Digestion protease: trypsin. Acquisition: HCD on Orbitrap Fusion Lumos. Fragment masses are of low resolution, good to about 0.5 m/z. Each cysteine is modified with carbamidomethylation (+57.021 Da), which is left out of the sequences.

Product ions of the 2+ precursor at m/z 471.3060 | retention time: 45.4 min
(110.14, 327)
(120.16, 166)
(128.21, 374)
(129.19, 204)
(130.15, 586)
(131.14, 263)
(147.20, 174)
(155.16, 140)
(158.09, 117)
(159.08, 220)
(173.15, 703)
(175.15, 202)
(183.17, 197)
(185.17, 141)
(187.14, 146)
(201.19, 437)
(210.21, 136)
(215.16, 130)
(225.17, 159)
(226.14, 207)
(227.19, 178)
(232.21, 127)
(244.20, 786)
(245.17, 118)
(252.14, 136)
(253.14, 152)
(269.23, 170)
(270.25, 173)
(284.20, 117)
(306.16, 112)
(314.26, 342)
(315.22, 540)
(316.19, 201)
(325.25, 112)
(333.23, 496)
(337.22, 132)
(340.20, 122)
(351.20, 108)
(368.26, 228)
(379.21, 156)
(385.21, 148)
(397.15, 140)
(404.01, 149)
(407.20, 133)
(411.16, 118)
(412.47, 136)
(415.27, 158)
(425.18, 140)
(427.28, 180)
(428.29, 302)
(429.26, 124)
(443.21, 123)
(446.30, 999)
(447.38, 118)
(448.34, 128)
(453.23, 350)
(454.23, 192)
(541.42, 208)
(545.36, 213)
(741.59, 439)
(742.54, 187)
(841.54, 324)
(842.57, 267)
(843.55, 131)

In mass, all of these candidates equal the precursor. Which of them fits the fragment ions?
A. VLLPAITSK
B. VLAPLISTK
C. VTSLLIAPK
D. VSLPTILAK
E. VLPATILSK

Selected: C, VTSLLIAPK. Matches (b and y ions) = 3 for A, 4 for B, 8 for C, 5 for D and 2 for E.

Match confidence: 99%
Peak identities:
130.15,y1-NH3+
147.20,y1+
173.15,a2+
183.17,b2-H2O+
201.19,b2+
226.14,y2-H2O+
244.20,y2+
270.25,b3-H2O+
315.22,y3+
428.29,y4+
541.42,y5+
741.59,y7+
742.54,y7+ iso1
842.57,y8+
843.55,y8+ iso1